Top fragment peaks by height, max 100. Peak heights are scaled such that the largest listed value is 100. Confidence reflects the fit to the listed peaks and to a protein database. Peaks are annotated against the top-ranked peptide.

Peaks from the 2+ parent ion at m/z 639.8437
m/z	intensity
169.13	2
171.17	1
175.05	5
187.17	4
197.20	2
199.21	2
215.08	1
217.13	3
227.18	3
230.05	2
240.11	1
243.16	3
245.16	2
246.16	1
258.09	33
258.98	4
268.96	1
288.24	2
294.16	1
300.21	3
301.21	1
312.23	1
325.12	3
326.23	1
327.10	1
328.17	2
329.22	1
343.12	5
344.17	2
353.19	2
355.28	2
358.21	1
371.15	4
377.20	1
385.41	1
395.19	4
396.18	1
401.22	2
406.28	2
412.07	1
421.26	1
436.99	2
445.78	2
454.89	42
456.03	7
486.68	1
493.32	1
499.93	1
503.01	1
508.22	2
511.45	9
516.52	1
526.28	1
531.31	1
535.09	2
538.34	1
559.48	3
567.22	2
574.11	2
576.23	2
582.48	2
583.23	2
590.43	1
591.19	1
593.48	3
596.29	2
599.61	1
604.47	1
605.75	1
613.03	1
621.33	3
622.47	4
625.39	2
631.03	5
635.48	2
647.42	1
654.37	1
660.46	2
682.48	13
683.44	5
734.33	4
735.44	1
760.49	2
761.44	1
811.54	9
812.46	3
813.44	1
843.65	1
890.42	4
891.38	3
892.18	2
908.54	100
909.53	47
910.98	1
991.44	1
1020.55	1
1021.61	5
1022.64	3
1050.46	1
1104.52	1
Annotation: 175.05 y1 +R, 288.24 y2 +L, 625.39 y5 +SHI, 682.48 y6 +G, 811.54 y7 +E, 406.28 y7++, 908.54 y8 +P, 454.89 y8++, 1021.61 y9 +L, 511.45 y9++, 258.09 b3 +AGE, 371.15 b4 +L, 890.42 y8-H2O, 353.19 b4-H2O, 230.05 a3, 343.12 a4, 631.03 prec-H2O++, 683.44 y6 M+1, 812.46 y7 M+1, 909.53 y8 M+1, 1022.64 y9 M+1
Proposed peptide: AGELPEGSHILR
How sure: 0.99
Also possible: nothing close
Modified residues: none
Molecular formula: C55H91N17O18
Calculated monoisotopic mass: 1277.6728 Da
Error: +0.0 ppm
Matched intensity: 67%
Cleavages seen: 7 of 11
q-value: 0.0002
Precursor neutral mass: 1277.673 Da
Order not shown by the fragments: A1-E3, S8-I10

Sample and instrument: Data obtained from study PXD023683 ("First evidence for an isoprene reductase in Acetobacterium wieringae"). Conditions of this sample: organism: enrichment culture (Acetobacterium wieringae and Comamonas sp.); material: cells; medium: H2/bicarbonate minimal medium; treatment: isoprene; time: 10 days. The proteins had been digested by trypsin. Fragmentation by HCD; spectra measured on Orbitrap Fusion Lumos. The fragment scans are low resolution (about ±0.5 m/z).